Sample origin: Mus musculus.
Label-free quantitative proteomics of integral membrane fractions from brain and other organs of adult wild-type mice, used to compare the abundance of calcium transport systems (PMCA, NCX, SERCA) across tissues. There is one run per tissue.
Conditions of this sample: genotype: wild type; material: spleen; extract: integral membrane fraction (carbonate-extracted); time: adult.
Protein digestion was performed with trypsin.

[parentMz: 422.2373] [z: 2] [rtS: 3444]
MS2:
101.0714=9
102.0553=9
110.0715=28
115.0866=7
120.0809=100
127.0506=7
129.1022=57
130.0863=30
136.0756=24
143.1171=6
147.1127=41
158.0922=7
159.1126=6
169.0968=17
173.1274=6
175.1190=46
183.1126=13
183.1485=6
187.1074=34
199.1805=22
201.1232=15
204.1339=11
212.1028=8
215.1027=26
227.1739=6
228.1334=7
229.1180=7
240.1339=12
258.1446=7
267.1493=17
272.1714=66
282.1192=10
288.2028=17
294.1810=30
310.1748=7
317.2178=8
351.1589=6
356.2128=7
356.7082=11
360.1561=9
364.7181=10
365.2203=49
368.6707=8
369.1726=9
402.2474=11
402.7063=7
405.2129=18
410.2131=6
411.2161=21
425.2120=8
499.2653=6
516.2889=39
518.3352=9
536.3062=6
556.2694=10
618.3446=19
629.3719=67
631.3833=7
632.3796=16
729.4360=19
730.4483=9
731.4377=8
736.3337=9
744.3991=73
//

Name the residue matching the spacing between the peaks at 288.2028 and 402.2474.
Delta = 114.0446; match: asparagine (N) (residue mass 114.0429).

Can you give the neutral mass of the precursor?
842.460 Da. Working: subtract the proton mass 1.00728 from the m/z, then multiply by 2.

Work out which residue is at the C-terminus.
R = arginine.

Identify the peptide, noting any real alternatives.
- VDLNNIR | 99%

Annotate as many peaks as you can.
158.0922 y1-NH3, 175.1190 y1, 187.1074 a2, 215.1027 b2, 288.2028 y2, 310.1748 b3-H2O, 402.2474 y3, 499.2653 y4-NH3, 516.2889 y4, 556.2694 b5, 629.3719 y5, 744.3991 y6

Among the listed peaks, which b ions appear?
b2 and b5.